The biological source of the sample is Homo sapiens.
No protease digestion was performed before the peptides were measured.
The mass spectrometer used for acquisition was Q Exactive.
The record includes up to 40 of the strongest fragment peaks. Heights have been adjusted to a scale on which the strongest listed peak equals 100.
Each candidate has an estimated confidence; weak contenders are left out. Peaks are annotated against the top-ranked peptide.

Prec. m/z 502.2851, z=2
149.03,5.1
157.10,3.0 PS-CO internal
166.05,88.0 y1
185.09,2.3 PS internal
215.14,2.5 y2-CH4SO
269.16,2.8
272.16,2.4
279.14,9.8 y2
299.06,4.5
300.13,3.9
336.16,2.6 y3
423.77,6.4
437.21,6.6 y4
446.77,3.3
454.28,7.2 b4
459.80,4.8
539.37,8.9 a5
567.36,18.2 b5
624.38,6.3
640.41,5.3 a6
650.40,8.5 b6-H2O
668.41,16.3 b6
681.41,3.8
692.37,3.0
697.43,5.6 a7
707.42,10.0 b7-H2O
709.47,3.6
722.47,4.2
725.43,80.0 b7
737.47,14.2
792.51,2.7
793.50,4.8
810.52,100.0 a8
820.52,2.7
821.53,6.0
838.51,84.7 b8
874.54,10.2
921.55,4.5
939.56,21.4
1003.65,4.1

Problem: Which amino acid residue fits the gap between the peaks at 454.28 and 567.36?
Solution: Spacing 113.08 -> leucine or isoleucine (L/I), residue mass 113.08.

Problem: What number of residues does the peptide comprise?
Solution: It contains 9 residues.

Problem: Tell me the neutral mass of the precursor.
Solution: The neutral mass is 1002.556 Da, from (m/z − 1.00728) × 2.

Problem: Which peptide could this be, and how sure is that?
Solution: RPSLITGIM(+15.99)
Estimated probability: 0.99

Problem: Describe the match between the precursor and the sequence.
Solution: We calculate m/z 502.2839, so the error is +2.4 ppm.